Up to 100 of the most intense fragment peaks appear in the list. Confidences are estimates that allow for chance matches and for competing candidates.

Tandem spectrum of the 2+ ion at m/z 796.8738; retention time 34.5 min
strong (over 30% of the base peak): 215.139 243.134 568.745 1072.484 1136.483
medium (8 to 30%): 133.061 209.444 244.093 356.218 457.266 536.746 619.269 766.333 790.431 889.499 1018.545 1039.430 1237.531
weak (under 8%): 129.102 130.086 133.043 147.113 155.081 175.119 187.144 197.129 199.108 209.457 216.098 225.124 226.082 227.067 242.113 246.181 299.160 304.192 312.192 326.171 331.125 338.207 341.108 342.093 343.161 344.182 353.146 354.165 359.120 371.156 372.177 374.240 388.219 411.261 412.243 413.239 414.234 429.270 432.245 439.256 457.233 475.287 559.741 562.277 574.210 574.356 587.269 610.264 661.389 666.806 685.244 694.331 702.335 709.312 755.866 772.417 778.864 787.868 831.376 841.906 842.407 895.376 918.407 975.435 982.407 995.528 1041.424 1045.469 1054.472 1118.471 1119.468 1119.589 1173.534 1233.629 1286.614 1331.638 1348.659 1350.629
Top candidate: LELTPGSEGM[Oxidation]GGC[Carbamidomethyl]IR
Reliability: firm
Modified residues: oxidation on M10 and carbamidomethylation on C13
Elemental formula: C64H109N19O24S2
Monoisotopic mass: 1591.7334 Da
Mass error: -0.2 ppm
Bond coverage: 10 of 14
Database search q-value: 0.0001
Species: Synechocystis sp.
Precursor neutral mass: 1591.733 Da
Fragment ions:
immonium C(cam) 133.043
internal-PG 155.081
y1+ 175.119
internal-TP 199.108
a2+ 215.139
b2-H2O+ 225.124
internal-PGS 242.113
b2+ 243.134
internal-LTP 312.192
internal-ELT-H2O 326.171
internal-GSEG 331.125
b3-H2O+ 338.207
internal-TPGS 343.161
internal-ELT 344.182
b3+ 356.218
internal-PGSE 371.156
a4+ 429.270
b4-H2O+ 439.256
b4+ 457.266
y11-CH4SO++ 536.746
y11-H2O++ 559.741
y5+ 562.277
y11++ 568.745
y12-CH4SO++ 587.269
y12-H2O++ 610.264
y12++ 619.269
y13-H2O++ 666.806
y7-CH4SO+ 702.335
y6+ 709.312
y7+ 766.333
p-H2O++ 787.868
y8-CH4SO+ 831.376
y8+ 895.376
y9-CH4SO+ 918.407
y10-CH4SO+ 975.435
y9+ 982.407
y10+ 1039.430
y11-CH4SO+ 1072.484
y11-H2O+ 1118.471
y11+ 1136.483
y12-CH4SO+ 1173.534
y12+ 1237.531
y13-CH4SO+ 1286.614
Probable second peptide in the scan: DQDNTEVESVTGAVK (2+), giving y1+ 147.113, b2+ 244.093, y2+ 246.181, b3+ 359.120, y4+ 374.240, y5+ 475.287, b5+ 574.210, y6+ 574.356, y7+ 661.389, y8+ 790.431, y9+ 889.499, y10+ 1018.545, y11+ 1119.589, y12+ 1233.629, y13+ 1348.659

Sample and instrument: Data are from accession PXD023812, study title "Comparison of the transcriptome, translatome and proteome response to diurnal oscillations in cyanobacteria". Taxon: Synechocystis sp. PCC 6803 substr. GT-I. Conditions of this sample: strain: PCC 6803 substrain GT-I; material: cells; medium: BG-11; setting: turbidostat photobioreactor, artificial day-night light regime, 7% CO2. The digestion used trypsin. The peptide ions were fragmented by HCD; the mass spectrometer was Q Exactive HF.